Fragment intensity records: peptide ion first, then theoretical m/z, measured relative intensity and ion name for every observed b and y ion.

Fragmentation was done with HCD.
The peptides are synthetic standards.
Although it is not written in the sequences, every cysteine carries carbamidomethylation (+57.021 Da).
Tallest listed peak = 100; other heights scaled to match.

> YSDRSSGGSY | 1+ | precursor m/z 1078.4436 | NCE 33
269.113 3 y_2
522.231 21 b_4
557.220 6 y_6
609.263 4 b_5
696.295 13 b_6
713.321 64 y_7
810.338 4 b_8
828.348 5 y_8
897.370 13 b_9
915.380 100 y_9

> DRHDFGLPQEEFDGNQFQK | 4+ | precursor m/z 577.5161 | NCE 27
147.113 16 y_1
262.614 1 b_4²⁺
272.135 3 b_2
275.171 8 y_2
336.148 2 b_5²⁺
356.174 7 b_9³⁺
361.185 2 y_6²⁺
364.659 14 b_6²⁺
399.188 5 b_10³⁺
409.194 2 b_3
418.698 3 y_7²⁺
421.201 54 b_7²⁺
422.240 13 y_3
442.202 2 b_11³⁺
469.728 14 b_8²⁺
492.233 9 y_8²⁺
524.221 7 b_4
533.757 49 b_9²⁺
550.298 8 y_4
598.278 60 b_10²⁺
662.799 54 b_11²⁺
664.341 9 y_5
671.290 6 b_5
721.363 40 y_6
728.311 15 b_6
733.831 3 y_12²⁺
736.334 4 b_12²⁺
793.847 4 b_13²⁺
822.358 4 b_14²⁺
836.390 52 y_7
841.395 100 b_7
879.379 4 b_15²⁺
938.448 1 b_8
943.409 7 b_16²⁺
983.458 38 y_8
1066.506 3 b_9
1112.501 6 y_9
1241.543 3 y_10

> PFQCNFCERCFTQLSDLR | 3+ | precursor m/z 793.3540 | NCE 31
175.119 20 y_1
245.128 27 b_2
288.203 100 y_2
373.187 13 b_3
403.230 2 y_3
490.262 5 y_4
603.346 7 y_5
648.330 7 y_10²⁺
712.851 4 y_11²⁺
731.405 6 y_6
832.452 9 y_7
866.401 12 y_13²⁺
923.422 21 y_14²⁺
979.521 4 y_8
1003.438 50 y_15²⁺
1045.929 3 b_16²⁺
1067.467 57 y_16²⁺
1139.551 4 y_9
1141.001 40 y_17²⁺

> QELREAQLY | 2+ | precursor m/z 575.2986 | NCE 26
182.081 49 y_1
258.108 8 b_2
295.165 55 y_2
364.190 5 b_6²⁺
371.193 2 b_3
423.224 3 y_3
428.220 56 b_7²⁺
484.762 22 b_8²⁺
527.294 3 b_4
656.336 3 b_5
727.373 18 b_6
779.405 5 y_6
855.432 100 b_7
892.489 18 y_7
968.516 28 b_8
1021.531 4 y_8

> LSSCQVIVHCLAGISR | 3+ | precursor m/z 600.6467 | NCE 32
175.119 14 y_1
201.123 44 b_2
262.151 12 y_2
432.257 21 y_4
457.237 53 y_8²⁺
503.294 36 y_5
506.771 33 y_9²⁺
563.313 33 y_10²⁺
612.848 47 y_11²⁺
616.378 28 y_6
675.313 13 b_6
676.877 30 y_12²⁺
756.892 32 y_13²⁺
776.408 77 y_7
800.408 77 y_14²⁺
843.924 98 y_15²⁺
887.466 5 b_8
913.467 100 y_8
1012.536 75 y_9
1125.620 58 y_10
1224.688 17 y_11
1352.747 5 y_12

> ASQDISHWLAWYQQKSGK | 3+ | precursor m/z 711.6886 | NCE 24
147.113 24 y_1
159.076 20 b_2
204.134 12 y_2
287.135 24 b_3
291.166 16 y_3
402.162 20 b_4
419.261 10 y_4
419.725 31 y_7²⁺
512.764 53 y_8²⁺
515.246 10 b_5
547.320 14 y_5
548.283 18 y_9²⁺
555.272 16 b_10²⁺
648.312 27 b_11²⁺
675.378 37 y_6
697.864 24 y_11²⁺
766.394 18 y_12²⁺
809.910 82 y_13²⁺
838.442 51 y_7
866.452 45 y_14²⁺
923.965 100 y_15²⁺
965.466 12 b_16²⁺
987.995 53 y_16²⁺
1024.521 31 y_8
1031.511 16 y_17²⁺
1038.500 18 b_9
1095.558 24 y_9
1109.537 45 b_10
1295.617 20 b_11

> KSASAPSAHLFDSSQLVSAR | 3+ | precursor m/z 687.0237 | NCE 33
175.119 44 y_1
216.134 15 b_2
246.156 8 y_2
287.171 7 b_3
333.188 33 y_3
374.203 3 b_4
419.214 98 b_9²⁺
432.257 25 y_4
445.241 15 b_5
475.756 23 b_10²⁺
542.293 2 b_6
545.341 23 y_5
549.291 5 b_11²⁺
606.804 11 b_12²⁺
629.325 7 b_7
650.320 5 b_13²⁺
673.399 16 y_6
680.354 23 y_12²⁺
693.836 3 b_14²⁺
700.362 72 b_8
715.873 5 y_13²⁺
757.865 5 b_15²⁺
759.389 5 y_14²⁺
760.431 21 y_7
807.915 56 y_15²⁺
814.407 2 b_16²⁺
837.421 16 b_9
843.434 11 y_16²⁺
847.463 64 y_8
886.950 10 y_17²⁺
922.469 16 y_18²⁺
950.505 3 b_10
962.490 59 y_9
965.984 31 y_19²⁺
1109.559 100 y_10
1222.643 44 y_11
1359.702 8 y_12

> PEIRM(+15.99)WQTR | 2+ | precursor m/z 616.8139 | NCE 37
175.119 90 y_1
227.103 100 b_2
276.167 17 y_2
340.187 14 b_3
404.225 10 y_3
496.288 24 b_4
503.766 48 y_7²⁺
590.305 38 y_4

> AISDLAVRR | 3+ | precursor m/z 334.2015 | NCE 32
175.119 36 y_1
185.128 9 b_2
251.166 7 y_4²⁺
307.708 98 y_5²⁺
331.220 3 y_2
365.222 10 y_6²⁺
387.187 5 b_4
408.738 100 y_7²⁺
430.288 5 y_3
465.280 9 y_8²⁺
501.326 10 y_4
614.410 3 y_5
729.437 1 y_6
816.469 1 y_7

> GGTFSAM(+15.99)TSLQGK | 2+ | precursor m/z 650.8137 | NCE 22
204.134 65 y_2
216.098 23 b_3
332.193 33 y_3
363.166 9 b_4
445.277 16 y_4
450.198 21 b_5
521.235 11 b_6
532.309 19 y_5
543.268 40 y_10²⁺
593.792 19 y_11²⁺
780.392 40 y_7
851.429 64 y_8
938.461 100 y_9
1085.530 18 y_10
1097.493 22 b_11

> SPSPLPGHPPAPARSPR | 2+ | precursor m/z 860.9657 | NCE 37
175.119 56 y_1
185.092 68 b_2
272.124 40 b_3
272.172 20 y_2
359.204 20 y_3
369.177 16 b_4
474.772 36 y_9²⁺
482.261 16 b_5
543.302 20 y_10²⁺
620.339 84 y_12²⁺
725.407 44 y_14²⁺
768.923 32 y_15²⁺
773.394 32 b_8
851.485 20 y_8
948.537 100 y_9
1239.671 32 y_12

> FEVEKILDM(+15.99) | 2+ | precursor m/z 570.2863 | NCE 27
166.053 23 y_1
277.118 82 b_2
281.080 26 y_2
376.187 6 b_3
394.164 7 y_3
432.231 7 y_7²⁺
487.763 2 b_8²⁺
505.229 4 b_4
507.248 5 y_4
633.324 3 b_5
635.343 16 y_5
746.408 14 b_6
764.386 38 y_6
859.492 13 b_7
863.454 100 y_7
974.519 16 b_8
992.497 15 y_8